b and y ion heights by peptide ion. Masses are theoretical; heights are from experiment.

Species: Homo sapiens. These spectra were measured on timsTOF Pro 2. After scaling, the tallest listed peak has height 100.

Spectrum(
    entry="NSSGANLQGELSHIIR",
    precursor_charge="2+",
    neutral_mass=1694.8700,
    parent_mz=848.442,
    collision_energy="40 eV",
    peak_list=[(417.173, 100, "b5"), (625.378, 48, "y5"), (644.300, 23, "b7"), (738.462, 96, "y6"), (867.505, 19, "y7")]
)

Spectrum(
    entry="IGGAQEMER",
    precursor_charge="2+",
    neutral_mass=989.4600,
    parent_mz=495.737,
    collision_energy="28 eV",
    peak_list=[(435.202, 83, "y3"), (564.245, 100, "y4"), (692.303, 51, "y5"), (820.362, 92, "y7"), (877.383, 21, "y8")]
)

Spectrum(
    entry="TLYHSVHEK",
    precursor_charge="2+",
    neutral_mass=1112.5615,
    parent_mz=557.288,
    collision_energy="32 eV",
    peak_list=[(215.139, 100, "b2"), (276.155, 35, "y2"), (378.202, 18, "b3"), (413.214, 37, "y3"), (512.283, 32, "y4"), (515.261, 35, "b4"), (599.315, 74, "y5"), (602.293, 40, "b5"), (701.362, 74, "b6"), (736.374, 83, "y6"), (838.421, 18, "b7"), (899.437, 72, "y7")]
)

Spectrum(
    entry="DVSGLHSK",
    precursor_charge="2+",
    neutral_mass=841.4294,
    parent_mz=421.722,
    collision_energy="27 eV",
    peak_list=[(371.204, 38, "y3"), (472.240, 12, "b5"), (484.288, 12, "y4"), (541.309, 22, "y5"), (628.341, 100, "y6")]
)

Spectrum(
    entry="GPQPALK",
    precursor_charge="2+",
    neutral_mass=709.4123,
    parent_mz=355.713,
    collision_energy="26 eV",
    peak_list=[(260.197, 8, "y2"), (380.193, 24, "b4"), (451.230, 100, "b5"), (556.345, 8, "y5"), (564.314, 20, "b6")]
)

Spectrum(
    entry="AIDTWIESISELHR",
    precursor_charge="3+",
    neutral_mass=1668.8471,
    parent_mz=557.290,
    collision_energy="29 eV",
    peak_list=[(312.178, 68, "y2"), (401.203, 36, "b4"), (421.230, 82, "y7²⁺"), (425.262, 38, "y3"), (542.293, 92, "y9²⁺"), (554.305, 33, "y4"), (587.282, 36, "b5"), (635.333, 77, "y10²⁺"), (641.337, 100, "y5"), (685.857, 70, "y11²⁺"), (700.366, 20, "b6"), (743.370, 35, "y12²⁺"), (754.421, 45, "y6"), (841.453, 92, "y7"), (970.495, 67, "y8"), (1083.579, 83, "y9")]
)

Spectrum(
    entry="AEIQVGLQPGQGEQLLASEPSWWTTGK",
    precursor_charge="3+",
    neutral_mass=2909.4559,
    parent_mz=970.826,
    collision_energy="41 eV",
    peak_list=[(305.182, 41, "y3"), (314.171, 61, "b3"), (406.230, 75, "y4"), (442.230, 73, "b4"), (481.740, 59, "y8²⁺"), (541.298, 64, "b5"), (592.309, 14, "y5"), (598.320, 100, "b6"), (711.404, 72, "b7"), (738.380, 71, "y13²⁺"), (778.388, 12, "y6"), (839.462, 60, "b8"), (865.420, 14, "y7"), (895.441, 34, "y16²⁺"), (959.471, 41, "y17²⁺"), (962.473, 89, "y8"), (1036.508, 67, "y19²⁺"), (1091.516, 16, "y9"), (1121.595, 13, "b11"), (1157.079, 51, "y21²⁺"), (1178.548, 13, "y10"), (1235.124, 24, "y23²⁺"), (1249.585, 13, "y11"), (1307.659, 12, "b13"), (1362.669, 12, "y12")]
)

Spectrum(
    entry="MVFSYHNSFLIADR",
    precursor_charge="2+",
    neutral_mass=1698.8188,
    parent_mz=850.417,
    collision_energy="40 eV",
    peak_list=[(361.183, 87, "y3"), (378.185, 91, "b3"), (465.217, 74, "b4"), (474.267, 52, "y4"), (587.351, 46, "y5"), (628.280, 80, "b5"), (734.420, 100, "y6"), (765.339, 61, "b6"), (821.452, 100, "y7"), (879.382, 89, "b7"), (935.495, 54, "y8"), (1072.553, 24, "y9"), (1226.566, 26, "b10")]
)

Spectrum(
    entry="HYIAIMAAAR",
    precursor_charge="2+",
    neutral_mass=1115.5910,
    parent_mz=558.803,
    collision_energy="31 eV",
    peak_list=[(301.130, 29, "b2"), (388.230, 15, "y4"), (414.214, 34, "b3"), (485.251, 28, "b4"), (519.271, 16, "y5"), (598.335, 6, "b5"), (632.355, 31, "y6"), (703.392, 36, "y7"), (729.375, 5, "b6"), (816.476, 100, "y8"), (979.539, 22, "y9")]
)

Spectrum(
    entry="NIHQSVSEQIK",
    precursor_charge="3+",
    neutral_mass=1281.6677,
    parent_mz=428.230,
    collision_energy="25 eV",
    peak_list=[(260.197, 21, "y2"), (365.193, 33, "b3"), (388.255, 53, "y3"), (448.217, 21, "b8²⁺"), (493.252, 42, "b4"), (517.298, 22, "y4"), (528.278, 27, "y9²⁺"), (580.284, 21, "b5"), (584.820, 44, "y10²⁺"), (604.330, 100, "y5"), (790.430, 19, "y7"), (918.489, 32, "y8")]
)

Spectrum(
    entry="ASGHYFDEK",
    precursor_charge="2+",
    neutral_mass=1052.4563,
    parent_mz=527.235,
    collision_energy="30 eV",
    peak_list=[(276.155, 51, "y2"), (353.157, 58, "b4"), (391.182, 100, "y3"), (516.220, 29, "b5"), (538.251, 33, "y4"), (663.289, 14, "b6"), (701.314, 92, "y5"), (778.315, 79, "b7"), (838.373, 39, "y6"), (895.394, 39, "y7"), (982.427, 60, "y8")]
)